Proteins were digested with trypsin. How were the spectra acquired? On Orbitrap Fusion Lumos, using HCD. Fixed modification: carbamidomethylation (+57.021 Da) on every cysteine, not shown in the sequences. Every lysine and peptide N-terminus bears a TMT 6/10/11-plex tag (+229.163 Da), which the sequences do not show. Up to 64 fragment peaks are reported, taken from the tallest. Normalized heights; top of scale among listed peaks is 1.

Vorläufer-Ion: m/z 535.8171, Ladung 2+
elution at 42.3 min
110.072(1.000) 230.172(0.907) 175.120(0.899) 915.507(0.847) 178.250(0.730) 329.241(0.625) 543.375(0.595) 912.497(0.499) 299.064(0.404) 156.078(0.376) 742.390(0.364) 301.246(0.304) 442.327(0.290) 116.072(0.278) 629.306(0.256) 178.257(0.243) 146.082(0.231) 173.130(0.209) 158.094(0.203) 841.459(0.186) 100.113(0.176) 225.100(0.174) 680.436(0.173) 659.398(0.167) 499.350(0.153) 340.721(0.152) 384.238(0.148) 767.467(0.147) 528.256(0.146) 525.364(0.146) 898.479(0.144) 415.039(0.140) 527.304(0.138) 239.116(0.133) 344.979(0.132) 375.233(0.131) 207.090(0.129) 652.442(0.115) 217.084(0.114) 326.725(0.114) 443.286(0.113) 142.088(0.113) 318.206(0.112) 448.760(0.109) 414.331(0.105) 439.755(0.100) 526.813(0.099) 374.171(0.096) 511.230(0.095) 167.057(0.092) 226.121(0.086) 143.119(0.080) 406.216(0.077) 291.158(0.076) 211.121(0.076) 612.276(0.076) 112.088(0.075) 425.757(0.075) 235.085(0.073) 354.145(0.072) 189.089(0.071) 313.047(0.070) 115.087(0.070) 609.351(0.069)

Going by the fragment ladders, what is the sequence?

The neutral mass calculated from the precursor m/z 535.8171 and charge 2+ is 1069.620 Da.

y ions: C-terminus first, starting mass water plus a proton (19.018):
y1 175.120: +156.102 = R
y 528.256: +353.136 = a gap (residues unknown)
y 629.306: +101.050 = T
y 742.390: +113.084 = L/I
Delta (MH+ - last y): 328.24 = V with the terminal +229.16

b ions: N-terminus first, starting mass one proton (1.007):
b1 329.241: +328.234 = V with the terminal +229.16
b2 442.327: +113.086 = L/I
b3 543.375: +101.048 = T
b4 680.436: +137.061 = H
b5 767.467: +87.031 = S
The last b ion falls 285.15 short of MH+ minus water, which corresponds to a gap, perhaps E + R, or V + W

From b 767.467, y 175.120 and the neutral mass: 129.05 = E

The spectrum is assigned to VITHSER, calculated mass 1069.608 Da. The steps do not tell L from I, so the letters chosen there are not shown by the ladders.

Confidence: 99%
Fragment matches:
m/z 175.120: y1
m/z 528.256: y4
m/z 629.306: y5
m/z 742.390: y6
m/z 329.241: b1
m/z 442.327: b2
m/z 543.375: b3
m/z 680.436: b4
m/z 340.721: b4 2+
m/z 767.467: b5
m/z 384.238: b5 2+
m/z 448.760: b6 2+
m/z 158.094: y1-NH3
m/z 374.171: y3-NH3
m/z 511.230: y4-NH3
m/z 612.276: y5-NH3
m/z 525.364: b3-H2O
m/z 375.233: b5-H2O 2+
m/z 439.755: b6-H2O 2+
m/z 301.246: a1
m/z 414.331: a2
m/z 652.442: a4
m/z 526.813: precursor-H2O 2+
m/z 527.304: precursor-NH3 2+
m/z 189.089: SE-CO internal
m/z 207.090: HS-H2O internal
m/z 211.121: TH-CO internal
m/z 217.084: SE internal
m/z 225.100: HS internal
m/z 239.116: TH internal
m/z 354.145: HSE internal
m/z 110.072: immonium H
m/z 112.088: immonium R-NH3
m/z 230.172: cleaved tag